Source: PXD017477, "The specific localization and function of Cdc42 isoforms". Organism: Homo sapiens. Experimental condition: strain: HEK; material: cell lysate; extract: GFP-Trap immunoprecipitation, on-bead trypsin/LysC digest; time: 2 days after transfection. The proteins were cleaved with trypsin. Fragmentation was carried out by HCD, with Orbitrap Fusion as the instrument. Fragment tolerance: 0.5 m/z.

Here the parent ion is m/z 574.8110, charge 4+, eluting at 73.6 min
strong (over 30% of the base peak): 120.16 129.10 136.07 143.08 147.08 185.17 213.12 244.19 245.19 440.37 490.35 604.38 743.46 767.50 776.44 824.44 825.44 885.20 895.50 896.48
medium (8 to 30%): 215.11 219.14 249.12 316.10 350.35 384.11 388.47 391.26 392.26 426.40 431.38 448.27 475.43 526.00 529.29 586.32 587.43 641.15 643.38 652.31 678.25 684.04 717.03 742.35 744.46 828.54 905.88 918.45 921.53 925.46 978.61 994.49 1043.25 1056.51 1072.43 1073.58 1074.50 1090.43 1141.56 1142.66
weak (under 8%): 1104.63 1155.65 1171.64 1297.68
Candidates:
1. VLEWIDDKGVFVAGYESLKK	0.99
Mods: none | Formula: C108H166N24O31 | Matched intensity: 48% | Bonds covered: 13 of 19 | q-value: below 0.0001 | Protein match: Integrator complex assembly factor WDR73 (WDR73, Q6P4I2) | Location: 29-48 | Precursor neutral mass: 2295.215 Da | Residues whose order the peaks leave open: V1-L2, E3-W4, D6-K8, S17-K19
Assignments:
immonium F: 120.16
y1-H2O: 129.10
immonium Y: 136.07
y1: 147.08
a2: 185.17
b2: 213.12
y8^2: 448.27
y4: 475.43
y5-H2O: 586.32
y5: 604.38
b11^2 or y17^3: 652.31
y6: 767.50
y7: 824.44
y7 isotope: 825.44
y15^2: 828.54
y16^2: 885.20
y8: 895.50
y8 isotope: 896.48
y9: 994.49
b9: 1056.51
y10: 1141.56
b10: 1155.65
y12: 1297.68